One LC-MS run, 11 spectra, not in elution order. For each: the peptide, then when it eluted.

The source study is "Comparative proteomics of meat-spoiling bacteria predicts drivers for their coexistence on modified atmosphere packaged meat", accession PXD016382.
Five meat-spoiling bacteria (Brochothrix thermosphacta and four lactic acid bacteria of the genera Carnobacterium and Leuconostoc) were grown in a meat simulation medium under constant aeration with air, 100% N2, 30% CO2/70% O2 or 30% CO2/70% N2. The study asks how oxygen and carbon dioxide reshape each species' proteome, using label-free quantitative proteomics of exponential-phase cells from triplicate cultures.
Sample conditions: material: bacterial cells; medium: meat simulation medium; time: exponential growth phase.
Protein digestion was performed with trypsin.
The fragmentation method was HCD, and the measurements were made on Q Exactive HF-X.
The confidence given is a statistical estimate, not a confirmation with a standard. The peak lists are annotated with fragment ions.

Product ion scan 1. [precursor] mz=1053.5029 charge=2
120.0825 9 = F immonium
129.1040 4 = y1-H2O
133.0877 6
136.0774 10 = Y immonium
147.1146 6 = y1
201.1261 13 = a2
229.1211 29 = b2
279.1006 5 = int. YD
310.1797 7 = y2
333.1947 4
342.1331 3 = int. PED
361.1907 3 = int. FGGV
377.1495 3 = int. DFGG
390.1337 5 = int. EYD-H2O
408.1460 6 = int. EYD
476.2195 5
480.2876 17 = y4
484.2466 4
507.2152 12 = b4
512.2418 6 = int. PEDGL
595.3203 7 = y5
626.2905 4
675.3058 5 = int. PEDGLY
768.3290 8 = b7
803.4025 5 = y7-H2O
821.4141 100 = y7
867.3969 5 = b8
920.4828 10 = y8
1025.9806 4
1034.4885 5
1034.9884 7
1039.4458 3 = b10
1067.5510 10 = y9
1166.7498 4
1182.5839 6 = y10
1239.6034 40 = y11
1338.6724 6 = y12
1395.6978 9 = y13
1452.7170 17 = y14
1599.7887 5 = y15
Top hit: VEYDFGGVGDFVPEDGLYK (prob. 99%)
Retention time: 58.4 min

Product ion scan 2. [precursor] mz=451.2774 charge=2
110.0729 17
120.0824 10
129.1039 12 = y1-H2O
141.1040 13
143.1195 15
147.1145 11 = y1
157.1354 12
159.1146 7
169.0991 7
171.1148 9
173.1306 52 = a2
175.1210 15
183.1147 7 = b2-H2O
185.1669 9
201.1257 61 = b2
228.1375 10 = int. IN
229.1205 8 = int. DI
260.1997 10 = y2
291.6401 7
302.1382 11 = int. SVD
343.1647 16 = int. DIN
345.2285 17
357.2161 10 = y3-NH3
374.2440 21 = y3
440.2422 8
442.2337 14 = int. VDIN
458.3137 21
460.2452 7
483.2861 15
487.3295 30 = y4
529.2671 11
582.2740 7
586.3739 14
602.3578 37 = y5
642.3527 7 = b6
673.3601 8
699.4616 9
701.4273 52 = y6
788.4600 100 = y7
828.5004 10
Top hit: ISVDINIK (prob. 99%)
Probable co-eluting peptide: APFAHELQIAVR (3+), giving 169.0991 b2 | 175.1210 y1 | 345.2285 y3 | 458.3137 y4 | 586.3739 y5 | 699.4616 y6 | 828.5004 y7
Retention time: 46.3 min

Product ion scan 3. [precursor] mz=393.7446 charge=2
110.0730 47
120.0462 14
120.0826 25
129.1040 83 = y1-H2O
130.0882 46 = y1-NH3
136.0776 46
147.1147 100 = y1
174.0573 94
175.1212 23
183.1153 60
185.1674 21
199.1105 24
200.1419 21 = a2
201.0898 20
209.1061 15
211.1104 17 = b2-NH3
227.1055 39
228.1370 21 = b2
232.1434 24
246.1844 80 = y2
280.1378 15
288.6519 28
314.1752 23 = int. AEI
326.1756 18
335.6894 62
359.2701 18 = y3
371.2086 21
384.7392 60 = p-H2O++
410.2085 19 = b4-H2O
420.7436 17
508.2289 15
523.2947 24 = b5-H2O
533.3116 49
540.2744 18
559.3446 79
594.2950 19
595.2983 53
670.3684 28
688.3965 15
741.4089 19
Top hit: QVAEIVK (prob. 95%)
Probable co-eluting peptide: AGHNQLIVAHGSTLR (4+), giving 175.1212 y1 | 508.2289 b5 | 533.3116 y5 | 670.3684 y6 | 741.4089 y7
Retention time: 31.7 min

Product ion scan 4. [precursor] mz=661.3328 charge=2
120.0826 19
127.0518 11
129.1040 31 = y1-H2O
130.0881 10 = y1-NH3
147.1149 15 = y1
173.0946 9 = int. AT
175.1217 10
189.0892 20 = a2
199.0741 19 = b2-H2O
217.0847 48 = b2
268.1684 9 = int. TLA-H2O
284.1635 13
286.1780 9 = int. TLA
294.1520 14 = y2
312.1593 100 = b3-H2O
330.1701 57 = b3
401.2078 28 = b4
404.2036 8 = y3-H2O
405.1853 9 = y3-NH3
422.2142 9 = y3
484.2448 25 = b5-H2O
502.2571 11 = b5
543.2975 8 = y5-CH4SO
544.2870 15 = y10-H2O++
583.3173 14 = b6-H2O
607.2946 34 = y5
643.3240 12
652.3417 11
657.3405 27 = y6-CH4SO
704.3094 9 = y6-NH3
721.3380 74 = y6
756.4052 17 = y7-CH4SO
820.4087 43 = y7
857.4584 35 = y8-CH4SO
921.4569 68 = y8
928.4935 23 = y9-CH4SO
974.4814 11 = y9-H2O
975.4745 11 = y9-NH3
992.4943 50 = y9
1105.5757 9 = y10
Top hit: DTLATVNGQQM[+15.9949]K (prob. 99%)
Retention time: 29.5 min

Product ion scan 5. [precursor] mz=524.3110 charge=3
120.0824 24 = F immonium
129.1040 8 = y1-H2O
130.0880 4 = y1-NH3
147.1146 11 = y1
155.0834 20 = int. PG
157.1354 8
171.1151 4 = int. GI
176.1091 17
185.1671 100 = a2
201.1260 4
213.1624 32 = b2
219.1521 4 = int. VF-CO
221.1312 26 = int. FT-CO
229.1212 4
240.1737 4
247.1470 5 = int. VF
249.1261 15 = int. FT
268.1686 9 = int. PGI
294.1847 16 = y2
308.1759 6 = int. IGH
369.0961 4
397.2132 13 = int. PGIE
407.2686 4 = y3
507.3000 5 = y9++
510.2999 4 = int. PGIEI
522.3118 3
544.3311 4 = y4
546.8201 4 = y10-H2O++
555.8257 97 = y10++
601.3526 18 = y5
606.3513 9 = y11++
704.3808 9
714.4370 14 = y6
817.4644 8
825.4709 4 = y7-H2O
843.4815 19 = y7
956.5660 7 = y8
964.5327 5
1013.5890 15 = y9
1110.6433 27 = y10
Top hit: LVFTPGIEIGHIFK (prob. 99%)
Retention time: 58.6 min

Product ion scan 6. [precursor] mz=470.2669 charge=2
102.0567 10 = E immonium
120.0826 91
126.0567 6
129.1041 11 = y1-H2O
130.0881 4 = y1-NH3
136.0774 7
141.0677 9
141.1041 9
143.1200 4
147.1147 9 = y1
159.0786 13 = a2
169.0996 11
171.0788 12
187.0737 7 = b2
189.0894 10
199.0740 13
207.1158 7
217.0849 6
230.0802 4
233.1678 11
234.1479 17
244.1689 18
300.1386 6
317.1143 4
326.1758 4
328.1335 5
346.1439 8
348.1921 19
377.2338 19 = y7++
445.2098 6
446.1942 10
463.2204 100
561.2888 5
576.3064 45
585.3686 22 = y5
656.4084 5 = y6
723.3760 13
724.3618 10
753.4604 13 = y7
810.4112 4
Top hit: GEPAPEVLK (prob. 99%)
Retention time: 35.4 min

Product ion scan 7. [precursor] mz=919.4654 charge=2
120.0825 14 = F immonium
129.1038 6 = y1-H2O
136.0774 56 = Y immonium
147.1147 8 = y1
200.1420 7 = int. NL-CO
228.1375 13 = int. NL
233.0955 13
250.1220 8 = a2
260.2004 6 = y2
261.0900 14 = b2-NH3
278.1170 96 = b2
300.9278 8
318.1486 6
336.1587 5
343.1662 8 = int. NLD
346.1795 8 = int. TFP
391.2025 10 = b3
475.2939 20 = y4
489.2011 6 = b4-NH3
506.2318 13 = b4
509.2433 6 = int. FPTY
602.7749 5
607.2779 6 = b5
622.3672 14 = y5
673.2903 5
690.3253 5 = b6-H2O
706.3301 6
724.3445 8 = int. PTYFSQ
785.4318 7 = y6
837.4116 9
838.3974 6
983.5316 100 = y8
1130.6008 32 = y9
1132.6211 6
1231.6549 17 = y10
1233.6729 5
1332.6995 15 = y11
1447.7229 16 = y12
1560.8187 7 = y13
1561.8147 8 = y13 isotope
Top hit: YNLDTTFPTYFSQIK (prob. 99%)
Retention time: 58.2 min

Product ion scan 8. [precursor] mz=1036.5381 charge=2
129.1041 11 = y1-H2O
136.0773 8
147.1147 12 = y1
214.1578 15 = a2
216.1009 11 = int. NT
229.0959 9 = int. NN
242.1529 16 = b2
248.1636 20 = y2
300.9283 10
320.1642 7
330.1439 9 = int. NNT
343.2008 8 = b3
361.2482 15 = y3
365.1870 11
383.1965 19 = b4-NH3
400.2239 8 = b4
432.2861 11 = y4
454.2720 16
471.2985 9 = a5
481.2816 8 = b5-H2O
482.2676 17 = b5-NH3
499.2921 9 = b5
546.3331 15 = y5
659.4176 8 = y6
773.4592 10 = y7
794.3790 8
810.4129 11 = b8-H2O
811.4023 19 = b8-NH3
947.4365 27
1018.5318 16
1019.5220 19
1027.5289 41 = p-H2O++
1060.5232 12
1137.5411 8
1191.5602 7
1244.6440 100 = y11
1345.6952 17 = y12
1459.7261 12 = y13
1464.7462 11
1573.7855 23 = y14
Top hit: QLTGVNNTPENMNLNALTK (prob. 99%)
Retention time: 49.7 min

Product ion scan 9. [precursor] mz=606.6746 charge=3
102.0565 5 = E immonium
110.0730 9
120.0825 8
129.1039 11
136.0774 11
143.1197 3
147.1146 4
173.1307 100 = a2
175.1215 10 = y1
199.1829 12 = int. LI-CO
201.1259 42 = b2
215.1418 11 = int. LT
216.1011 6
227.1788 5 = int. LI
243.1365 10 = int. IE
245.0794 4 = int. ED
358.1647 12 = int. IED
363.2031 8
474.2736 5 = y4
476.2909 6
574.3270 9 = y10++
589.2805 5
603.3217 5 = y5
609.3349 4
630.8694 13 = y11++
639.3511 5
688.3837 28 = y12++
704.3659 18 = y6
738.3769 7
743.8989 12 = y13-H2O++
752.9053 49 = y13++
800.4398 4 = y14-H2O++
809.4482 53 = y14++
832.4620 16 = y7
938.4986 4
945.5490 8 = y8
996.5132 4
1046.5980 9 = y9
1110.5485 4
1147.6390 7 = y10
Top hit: SLIEDLTTLKTEAVER (prob. 99%)
Probable co-eluting peptide: LSHISTGGGASLEYLEGK (3+), giving 147.1146 y1 | 609.3349 y5 | 639.3511 b6 | 738.3769 y6 | 938.4986 y8
Retention time: 56.1 min

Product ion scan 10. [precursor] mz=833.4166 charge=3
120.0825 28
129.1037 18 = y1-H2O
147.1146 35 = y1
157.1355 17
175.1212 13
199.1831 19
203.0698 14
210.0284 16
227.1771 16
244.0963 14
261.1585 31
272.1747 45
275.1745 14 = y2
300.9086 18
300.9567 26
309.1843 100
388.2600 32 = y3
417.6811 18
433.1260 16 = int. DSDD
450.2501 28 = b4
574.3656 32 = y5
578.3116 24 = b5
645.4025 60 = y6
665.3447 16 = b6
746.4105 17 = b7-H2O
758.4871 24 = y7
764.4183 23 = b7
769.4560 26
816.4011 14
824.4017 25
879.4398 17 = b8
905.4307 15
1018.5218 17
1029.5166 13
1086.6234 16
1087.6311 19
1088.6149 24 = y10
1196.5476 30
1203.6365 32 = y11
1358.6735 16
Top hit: HQAIQSVDSDDVDSDQIASVLQK (prob. 99%)
Retention time: 48.2 min

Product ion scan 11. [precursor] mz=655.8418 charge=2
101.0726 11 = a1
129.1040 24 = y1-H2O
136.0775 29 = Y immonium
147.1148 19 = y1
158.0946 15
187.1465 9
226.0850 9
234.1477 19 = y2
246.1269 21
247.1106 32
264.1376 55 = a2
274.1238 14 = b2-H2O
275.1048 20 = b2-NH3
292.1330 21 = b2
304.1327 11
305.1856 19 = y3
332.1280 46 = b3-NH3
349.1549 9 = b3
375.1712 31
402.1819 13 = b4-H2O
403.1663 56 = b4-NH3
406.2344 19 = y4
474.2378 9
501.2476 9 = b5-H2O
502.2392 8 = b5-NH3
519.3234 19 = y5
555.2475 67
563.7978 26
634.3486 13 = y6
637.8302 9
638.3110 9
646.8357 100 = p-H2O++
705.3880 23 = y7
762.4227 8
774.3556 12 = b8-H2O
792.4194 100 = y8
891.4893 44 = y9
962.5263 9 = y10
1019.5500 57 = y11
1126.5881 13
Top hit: QYGAVSADLTASK (prob. 99%)
Retention time: 38.2 min